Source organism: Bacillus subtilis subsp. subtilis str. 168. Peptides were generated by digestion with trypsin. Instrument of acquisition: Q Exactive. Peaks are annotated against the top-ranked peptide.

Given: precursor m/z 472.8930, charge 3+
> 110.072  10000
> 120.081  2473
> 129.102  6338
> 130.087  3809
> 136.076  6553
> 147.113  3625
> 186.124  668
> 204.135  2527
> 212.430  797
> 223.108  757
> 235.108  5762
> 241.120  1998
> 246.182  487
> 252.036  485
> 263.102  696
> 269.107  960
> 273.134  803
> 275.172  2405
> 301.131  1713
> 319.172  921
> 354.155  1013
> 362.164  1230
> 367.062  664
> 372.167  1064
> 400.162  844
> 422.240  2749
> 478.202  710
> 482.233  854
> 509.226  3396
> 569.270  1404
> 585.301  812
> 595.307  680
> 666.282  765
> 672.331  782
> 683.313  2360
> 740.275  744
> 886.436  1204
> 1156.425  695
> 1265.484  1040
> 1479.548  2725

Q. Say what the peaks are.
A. 147.113 [y1+] | 204.135 [y2+] | 275.172 [y3+] | 422.240 [y4+] | 585.301 [y5+] | 672.331 [y6+] | 129.102 [y1-H2O+] | 130.087 [y1-NH3+] | 186.124 [y2-H2O+] | 120.081 [immonium F] | 136.076 [immonium Y]

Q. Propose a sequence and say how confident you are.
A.
* VKAEDSDSYFAGK | firm, 99%

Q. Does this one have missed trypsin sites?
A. 1 found, after K2.

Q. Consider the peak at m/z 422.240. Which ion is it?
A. For m/z 422.240, the assignment is y4+: the last 4 residues (FAGK), charge 1+.